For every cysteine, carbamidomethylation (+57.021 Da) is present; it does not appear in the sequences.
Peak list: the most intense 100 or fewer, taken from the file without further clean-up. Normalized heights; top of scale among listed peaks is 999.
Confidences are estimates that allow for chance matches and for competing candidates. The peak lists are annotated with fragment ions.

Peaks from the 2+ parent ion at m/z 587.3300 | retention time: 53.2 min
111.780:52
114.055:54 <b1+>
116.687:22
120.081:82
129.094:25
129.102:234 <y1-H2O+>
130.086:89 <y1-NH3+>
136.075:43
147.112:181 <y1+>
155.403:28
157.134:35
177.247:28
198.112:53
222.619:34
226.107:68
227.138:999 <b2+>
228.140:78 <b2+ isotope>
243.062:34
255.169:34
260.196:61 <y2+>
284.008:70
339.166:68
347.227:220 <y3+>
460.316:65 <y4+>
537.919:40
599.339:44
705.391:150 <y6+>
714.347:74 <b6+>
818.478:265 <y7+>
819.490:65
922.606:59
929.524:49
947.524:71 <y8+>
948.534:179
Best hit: (ac)-ALELNMLSLK, probability 0.99
PTMs: acetylation on the N-terminus; Molecular formula: C52H92N12O16S; Monoisotopic mass: 1172.6475 Da; Protein: Phosphoserine aminotransferase (PSAT1, Q9Y617); Position in protein: 324-333; Protein's organism: Homo sapiens; Neutral mass: 1172.645 Da; Order not fixed by the main ion series: N5-M6

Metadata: Material from Homo sapiens was analysed. Enzymatic digestion was performed using trypsin. The method of fragmentation was HCD.